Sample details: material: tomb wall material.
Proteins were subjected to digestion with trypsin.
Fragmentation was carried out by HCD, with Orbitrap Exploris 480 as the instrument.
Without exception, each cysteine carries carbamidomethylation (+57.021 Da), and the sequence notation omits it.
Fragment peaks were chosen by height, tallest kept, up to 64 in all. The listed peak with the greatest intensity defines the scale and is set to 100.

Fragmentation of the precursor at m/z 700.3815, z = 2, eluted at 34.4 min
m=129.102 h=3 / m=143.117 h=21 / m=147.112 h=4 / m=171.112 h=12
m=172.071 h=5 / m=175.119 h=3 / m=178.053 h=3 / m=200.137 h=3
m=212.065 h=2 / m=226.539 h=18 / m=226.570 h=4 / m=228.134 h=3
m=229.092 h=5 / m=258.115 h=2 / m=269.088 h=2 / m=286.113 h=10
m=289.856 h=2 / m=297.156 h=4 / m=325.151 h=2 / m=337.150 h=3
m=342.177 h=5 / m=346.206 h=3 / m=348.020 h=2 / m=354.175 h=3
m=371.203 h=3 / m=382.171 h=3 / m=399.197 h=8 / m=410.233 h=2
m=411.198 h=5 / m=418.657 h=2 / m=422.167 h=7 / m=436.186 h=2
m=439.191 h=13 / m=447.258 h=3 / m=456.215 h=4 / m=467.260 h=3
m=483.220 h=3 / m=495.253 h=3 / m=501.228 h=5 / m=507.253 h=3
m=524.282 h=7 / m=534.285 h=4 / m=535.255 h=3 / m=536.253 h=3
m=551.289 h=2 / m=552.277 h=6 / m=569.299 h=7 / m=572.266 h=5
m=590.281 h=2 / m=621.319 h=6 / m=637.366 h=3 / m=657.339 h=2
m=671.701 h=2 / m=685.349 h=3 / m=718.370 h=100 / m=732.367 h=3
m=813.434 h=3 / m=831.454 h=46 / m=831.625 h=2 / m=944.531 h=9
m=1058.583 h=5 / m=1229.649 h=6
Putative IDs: {"AAAQNIVPTSTGAAK": "98%"}
Modified residues: none
Formula: C59H102N18O21
Mass error: +1.3 ppm
Cleavages seen: 7 of 14
Order not shown by the fragments: A1-Q4, V7-T9, G12-A14
Interpreted peaks: y_1-H2O 129.10 | y_1 147.11 | y_2-H2O 200.14 | b_4-NH3 325.15 | b_4 342.18 | y_4 346.21 | b_5-NH3 439.19 | y_5 447.26 | b_5 456.22 | y_6 534.29 | b_6-H2O 551.29 | b_6-NH3 552.28 | b_6 569.30 | y_9-H2O 813.43 | y_9 831.45 | y_10 944.53 | y_11 1058.58